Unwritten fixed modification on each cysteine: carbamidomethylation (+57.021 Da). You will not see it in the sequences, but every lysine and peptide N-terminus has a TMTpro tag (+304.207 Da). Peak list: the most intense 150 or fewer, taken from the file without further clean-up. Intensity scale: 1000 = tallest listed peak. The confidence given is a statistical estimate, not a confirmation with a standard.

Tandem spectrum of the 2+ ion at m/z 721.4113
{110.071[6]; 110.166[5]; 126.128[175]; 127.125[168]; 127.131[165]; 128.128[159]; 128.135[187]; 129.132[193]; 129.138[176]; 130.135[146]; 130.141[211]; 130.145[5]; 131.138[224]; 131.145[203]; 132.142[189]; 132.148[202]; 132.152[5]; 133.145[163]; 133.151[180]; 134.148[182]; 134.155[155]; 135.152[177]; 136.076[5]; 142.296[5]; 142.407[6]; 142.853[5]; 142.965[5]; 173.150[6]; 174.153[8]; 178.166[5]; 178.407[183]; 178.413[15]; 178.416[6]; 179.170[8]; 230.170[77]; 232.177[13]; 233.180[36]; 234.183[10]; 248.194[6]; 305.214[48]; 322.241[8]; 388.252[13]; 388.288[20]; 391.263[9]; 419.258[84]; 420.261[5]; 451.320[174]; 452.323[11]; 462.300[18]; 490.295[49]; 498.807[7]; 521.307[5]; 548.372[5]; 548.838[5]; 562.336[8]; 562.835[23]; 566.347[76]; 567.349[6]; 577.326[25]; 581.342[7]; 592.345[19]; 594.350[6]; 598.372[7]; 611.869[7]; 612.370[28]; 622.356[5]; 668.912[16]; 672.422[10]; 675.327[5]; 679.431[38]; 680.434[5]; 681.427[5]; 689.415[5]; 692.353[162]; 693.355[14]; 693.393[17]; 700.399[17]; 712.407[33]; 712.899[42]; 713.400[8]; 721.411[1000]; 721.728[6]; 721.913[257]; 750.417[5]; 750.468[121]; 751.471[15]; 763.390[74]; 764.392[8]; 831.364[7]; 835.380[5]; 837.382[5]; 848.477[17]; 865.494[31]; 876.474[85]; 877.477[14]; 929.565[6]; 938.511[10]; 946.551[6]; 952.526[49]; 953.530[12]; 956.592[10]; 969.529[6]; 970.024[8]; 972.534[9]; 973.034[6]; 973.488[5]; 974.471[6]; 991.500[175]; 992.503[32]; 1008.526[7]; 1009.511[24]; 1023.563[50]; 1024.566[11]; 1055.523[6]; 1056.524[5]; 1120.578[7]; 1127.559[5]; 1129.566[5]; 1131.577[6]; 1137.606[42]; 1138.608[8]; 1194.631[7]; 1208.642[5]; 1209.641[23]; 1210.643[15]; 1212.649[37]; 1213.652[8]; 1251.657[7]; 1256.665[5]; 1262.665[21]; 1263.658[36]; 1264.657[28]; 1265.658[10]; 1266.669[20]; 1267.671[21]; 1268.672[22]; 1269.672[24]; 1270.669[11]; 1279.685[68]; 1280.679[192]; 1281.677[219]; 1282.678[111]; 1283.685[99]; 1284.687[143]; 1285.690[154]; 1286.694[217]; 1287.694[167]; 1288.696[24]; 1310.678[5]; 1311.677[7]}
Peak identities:
mz,ion
451.320,y1 +K
566.347,y2 +D
679.431,y3 +L
750.468,y4 +A
865.494,y5 +D
952.526,y6 +S
1023.563,y7 +A
419.258,b1 +N
490.295,b2 +A
577.326,b3 +S
692.353,b4 +D
763.390,b5 +A
876.474,b6 +L
991.500,b7 +D
675.327,b4-17
973.488,b7-18
974.471,b7-17
391.263,a1
462.300,a2
848.477,a6
712.407,prec-18^2
712.899,prec-17^2
721.411,prec^2
305.214,tag ion
126.128,reporter
127.125,reporter
127.131,reporter
128.128,reporter
128.135,reporter
129.132,reporter
129.138,reporter
130.135,reporter
130.141,reporter
130.145,reporter
131.138,reporter
131.145,reporter
132.142,reporter
132.148,reporter
132.152,reporter
133.145,reporter
133.151,reporter
134.148,reporter
134.155,reporter
135.152,reporter
420.261,b1 M+1
452.323,y1 M+1
567.349,y2 M+1
680.434,y3 M+1
693.355,b4 M+1
713.400,prec-17^2 M+1
721.913,prec^2 M+1
751.471,y4 M+1
764.392,b5 M+1
877.477,b6 M+1
953.530,y6 M+1
992.503,b7 M+1
1024.566,y7 M+1
Interpretation: NASDALDK
Estimated probability: 99%
Formula: C49[13C]14H106N12[15N]4O21; Monoisotopic mass: 1440.8070 Da; Neutral mass: 1440.808 Da; Cleavage: one end was not made by the enzyme

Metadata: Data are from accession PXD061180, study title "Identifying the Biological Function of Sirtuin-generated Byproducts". organism=Homo sapiens. The sample: strain: HCT116; material: cell lysate; extract: soluble fraction after 48-58 °C heat gradient; multiplexed treatments: water control, O-acetyl-ADP-ribose, ADP-ribose, nicotinamide, NAD, AMP (1 mM each). Enzymatic digestion was performed using trypsin. Precursors were fragmented using HCD; instrument: Orbitrap Fusion Lumos.